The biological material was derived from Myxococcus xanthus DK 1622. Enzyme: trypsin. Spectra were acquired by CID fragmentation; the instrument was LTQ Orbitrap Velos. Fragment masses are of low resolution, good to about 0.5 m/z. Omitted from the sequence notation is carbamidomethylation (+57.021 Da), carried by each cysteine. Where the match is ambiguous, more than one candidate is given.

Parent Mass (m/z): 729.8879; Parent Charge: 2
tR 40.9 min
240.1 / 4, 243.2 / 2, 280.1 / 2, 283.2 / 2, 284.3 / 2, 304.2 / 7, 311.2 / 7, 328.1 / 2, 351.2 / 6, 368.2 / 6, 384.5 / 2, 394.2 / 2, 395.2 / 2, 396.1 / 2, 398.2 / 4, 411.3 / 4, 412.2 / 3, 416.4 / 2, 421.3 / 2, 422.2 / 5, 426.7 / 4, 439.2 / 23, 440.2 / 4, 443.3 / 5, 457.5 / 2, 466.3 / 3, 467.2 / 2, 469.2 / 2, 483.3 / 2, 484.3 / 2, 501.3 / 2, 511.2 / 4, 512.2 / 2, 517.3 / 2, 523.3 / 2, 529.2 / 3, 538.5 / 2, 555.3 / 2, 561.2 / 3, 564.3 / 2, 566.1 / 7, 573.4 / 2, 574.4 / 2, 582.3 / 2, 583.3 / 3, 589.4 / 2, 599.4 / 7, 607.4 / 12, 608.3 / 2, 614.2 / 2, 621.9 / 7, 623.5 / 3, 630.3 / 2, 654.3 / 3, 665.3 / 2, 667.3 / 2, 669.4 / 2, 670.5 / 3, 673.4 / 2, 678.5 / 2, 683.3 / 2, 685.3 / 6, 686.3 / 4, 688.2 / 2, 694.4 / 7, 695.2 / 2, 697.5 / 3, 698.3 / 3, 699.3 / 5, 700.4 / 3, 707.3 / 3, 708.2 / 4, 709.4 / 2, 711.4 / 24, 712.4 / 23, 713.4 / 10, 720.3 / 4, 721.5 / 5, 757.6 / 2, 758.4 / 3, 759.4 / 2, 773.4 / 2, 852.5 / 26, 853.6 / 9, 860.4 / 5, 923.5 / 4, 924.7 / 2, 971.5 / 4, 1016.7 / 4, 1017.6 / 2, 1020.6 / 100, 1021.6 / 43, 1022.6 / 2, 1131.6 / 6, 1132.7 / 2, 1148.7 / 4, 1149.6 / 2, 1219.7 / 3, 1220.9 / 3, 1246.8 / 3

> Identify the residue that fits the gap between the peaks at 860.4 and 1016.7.
The observed gap, 156.3, agrees with the residue mass of arginine (R), 156.1.

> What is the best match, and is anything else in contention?
  APAAQPAPGVRPEPT - high

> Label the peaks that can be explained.
ion	m/z
y4	443.3
y5	599.4
y8	852.5
y9	923.5
y10	1020.6
y11	1148.7
y12	1219.7
b3	240.1
b4	311.2
b5	439.2
b7	607.4
b10	860.4
b11	1016.7
y11-NH3	1131.6
b5-H2O	421.3
b5-NH3	422.2
b7-H2O	589.4
a4	283.2
a5	411.3
b5 13C	440.2
b7 13C	608.3
y8 13C	853.6
b11 13C	1017.6
y10 13C	1021.6
y11-NH3 13C	1132.7
y11 13C	1149.6
y12 13C	1220.9

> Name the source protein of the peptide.
Acetyltransferase component of pyruvate dehydrogenase complex (pdhC, Q1D8Y6), residues 292 to 306.

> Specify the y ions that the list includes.
y4, y5, y8, y9, y10, y11 and y12.

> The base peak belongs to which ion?
The peak at m/z 1020.6 is assigned to y10, which represents the last 10 residues (PAPGVRPEPT), charge 1+.